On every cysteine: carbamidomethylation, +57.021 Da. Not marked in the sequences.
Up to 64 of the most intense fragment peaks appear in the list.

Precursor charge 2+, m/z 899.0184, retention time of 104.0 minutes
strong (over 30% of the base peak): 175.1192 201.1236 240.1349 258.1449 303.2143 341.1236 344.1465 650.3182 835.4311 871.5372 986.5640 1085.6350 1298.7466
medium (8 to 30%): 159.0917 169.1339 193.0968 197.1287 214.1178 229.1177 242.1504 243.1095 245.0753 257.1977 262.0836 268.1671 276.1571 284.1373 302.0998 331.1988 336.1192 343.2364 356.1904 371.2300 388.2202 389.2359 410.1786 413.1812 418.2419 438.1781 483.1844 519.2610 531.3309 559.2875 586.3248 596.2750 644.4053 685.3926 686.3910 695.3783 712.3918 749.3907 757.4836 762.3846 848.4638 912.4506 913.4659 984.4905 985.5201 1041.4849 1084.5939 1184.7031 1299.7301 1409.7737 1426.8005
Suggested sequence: GSIIQNVVN[+0.9840]NLIIDKR [near certain]
Modifications: deamidation on N9; Mass error: +3.7 ppm; Share of listed intensity explained: 56%; Bond coverage: 12 of 15
Fragment matches: 175.1192 [y1], 303.2143 [y2], 418.2419 [y3], 531.3309 [y4], 644.4053 [y5], 871.5372 [y7], 986.5640 [y8], 1085.6350 [y9], 1184.7031 [y10], 1298.7466 [y11], 1426.8005 [y12], 258.1449 [b3], 371.2300 [b4], 712.3918 [b7], 1409.7737 [y12-NH3], 240.1349 [b3-H2O], 695.3783 [b7-NH3], 343.2364 [a4], 201.1236 [internal SI], 214.1178 [internal NV], 229.1177 [internal ID], 242.1504 [internal IQ], 243.1095 [internal QN], 356.1904 [internal IQN]

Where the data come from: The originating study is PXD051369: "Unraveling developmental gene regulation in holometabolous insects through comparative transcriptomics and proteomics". The sample comes from Bombyx mori. Experimental condition: material: whole animal; time: egg, freshly laid (white); stage: egg. The enzyme used for digestion was trypsin. Note that the data were acquired on Orbitrap Exploris 480 with HCD fragmentation.